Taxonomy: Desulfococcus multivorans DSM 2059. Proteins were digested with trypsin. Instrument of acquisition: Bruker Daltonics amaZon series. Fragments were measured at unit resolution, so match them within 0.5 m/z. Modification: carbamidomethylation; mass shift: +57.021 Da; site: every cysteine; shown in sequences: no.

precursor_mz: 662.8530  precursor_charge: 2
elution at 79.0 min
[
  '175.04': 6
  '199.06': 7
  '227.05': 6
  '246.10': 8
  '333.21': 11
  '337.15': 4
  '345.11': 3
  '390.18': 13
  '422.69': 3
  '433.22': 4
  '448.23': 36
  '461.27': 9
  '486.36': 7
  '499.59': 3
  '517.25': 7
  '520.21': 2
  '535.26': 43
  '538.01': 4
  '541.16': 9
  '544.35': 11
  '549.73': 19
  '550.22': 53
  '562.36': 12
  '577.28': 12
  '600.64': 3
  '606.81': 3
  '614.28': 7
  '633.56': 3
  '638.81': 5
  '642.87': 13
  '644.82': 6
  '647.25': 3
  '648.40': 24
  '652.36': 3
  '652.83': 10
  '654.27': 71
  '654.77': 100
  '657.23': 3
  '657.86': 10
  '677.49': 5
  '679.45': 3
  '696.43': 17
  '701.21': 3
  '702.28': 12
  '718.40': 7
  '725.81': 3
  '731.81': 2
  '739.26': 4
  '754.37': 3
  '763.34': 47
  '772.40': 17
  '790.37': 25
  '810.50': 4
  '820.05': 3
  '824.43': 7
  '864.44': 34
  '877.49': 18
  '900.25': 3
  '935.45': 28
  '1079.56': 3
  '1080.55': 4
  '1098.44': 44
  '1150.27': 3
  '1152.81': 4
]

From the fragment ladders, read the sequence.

Precursor (2+) at m/z 662.8530: neutral mass 1323.691 Da.

Beginning at water plus a proton (19.018), read the y ions from the C-terminus:
y1 175.04: +156.02 = R
y2 246.10: +71.06 = A
y3 333.21: +87.11 = S
y4 448.23: +115.02 = D
y5 535.26: +87.03 = S
y6 648.40: +113.14 = L/I
y7 763.34: +114.94 = D
y8 864.44: +101.10 = T
y9 935.45: +71.01 = A
y10 1098.44: +162.99 = Y
Between the last y ion and the whole peptide (MH+): 226.26 = a gap that could be E + P, or L/I + L/I

Here is the b series, read from the N-terminus and starting from a proton (1.007):
b2 227.05: +226.04 = a gap that could be E + P, or L/I + L/I
b3 390.18: +163.13 = Y
b4 461.27: +71.09 = A
b5 562.36: +101.09 = T
b6 677.49: +115.13 = D
b7 790.37: +112.88 = L/I
b8 877.49: +87.12 = S
b10 1079.56: +202.07 = a gap that could be A + M, or D + S, or T + T
From the last b ion to the whole peptide (MH+, less water): 227.13 = a gap that could be A + R, or K/Q + V, or L/I + N

From these steps alone: {226.04}YATDLSDSAR. Mass does not tell L from I, so L stands for either.

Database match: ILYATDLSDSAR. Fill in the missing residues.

Gap 226.04 -> IL (226.168)
Calculated mass 1323.667 Da; observed 1323.691 Da.

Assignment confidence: very strong, 99%
Fragment assignments: 175.04 y1; 227.05 b2; 246.10 y2; 333.21 y3; 390.18 b3; 448.23 y4; 461.27 b4; 517.25 y5-H2O; 535.26 y5; 544.35 b5-H2O; 550.22 y10++; 562.36 b5; 648.40 y6; 654.27 parent-H2O++; 654.77 parent-NH3++; 677.49 b6; 763.34 y7; 772.40 b7-H2O; 790.37 b7; 864.44 y8; 877.49 b8; 935.45 y9; 1079.56 b10; 1080.55 y10-H2O; 1098.44 y10